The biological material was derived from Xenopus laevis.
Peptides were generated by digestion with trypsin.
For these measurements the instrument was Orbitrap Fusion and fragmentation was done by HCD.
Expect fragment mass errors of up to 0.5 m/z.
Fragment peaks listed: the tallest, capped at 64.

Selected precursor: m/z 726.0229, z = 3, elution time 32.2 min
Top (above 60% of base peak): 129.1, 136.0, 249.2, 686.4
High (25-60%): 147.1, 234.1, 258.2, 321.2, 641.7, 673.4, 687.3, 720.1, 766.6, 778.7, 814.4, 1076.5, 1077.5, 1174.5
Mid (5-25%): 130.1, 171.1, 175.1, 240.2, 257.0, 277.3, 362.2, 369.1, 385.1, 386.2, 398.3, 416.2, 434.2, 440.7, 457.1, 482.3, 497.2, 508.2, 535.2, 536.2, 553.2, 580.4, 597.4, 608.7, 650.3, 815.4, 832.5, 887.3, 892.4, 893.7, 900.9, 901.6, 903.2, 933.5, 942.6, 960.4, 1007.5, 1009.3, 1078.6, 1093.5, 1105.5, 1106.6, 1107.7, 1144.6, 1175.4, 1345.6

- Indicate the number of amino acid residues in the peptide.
  The peptide is 19 residues long.

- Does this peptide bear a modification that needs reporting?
  Nope.

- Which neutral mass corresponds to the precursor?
  2175.047 Da, the result of (m/z minus 1.00728) times 3.

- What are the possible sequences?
  QEQQMSVESDLSKPNLSQK 0.99

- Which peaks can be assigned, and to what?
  [(129.1, "y1-18"), (147.1, "y1"), (240.2, "b2-18"), (258.2, "b2"), (362.2, "y3"), (369.1, "b3-17"), (386.2, "b3"), (497.2, "b4-17"), (508.2, "y9^2"), (608.7, "y11^2"), (673.4, "y12^2"), (686.4, "y6"), (687.3, "y6 isotope"), (720.1, "precursor-18^3"), (766.6, "y14^2"), (814.4, "y7"), (901.6, "y8"), (960.4, "b8"), (1345.6, "y12")]

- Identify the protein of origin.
  Helicase-like transcription factor (XELAEV_18027755mg, A0A974HKA2), residues 340 to 358; the same sequence is also encoded elsewhere (other genes: 1).

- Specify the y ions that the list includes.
  y1, y3, y6, y7, y8, y9, y11, y12 and y14.

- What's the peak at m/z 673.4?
  The identity of the m/z 673.4 peak is y12^2: the last 12 residues (ESDLSKPNLSQK), charge 2+.

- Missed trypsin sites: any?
  There are none.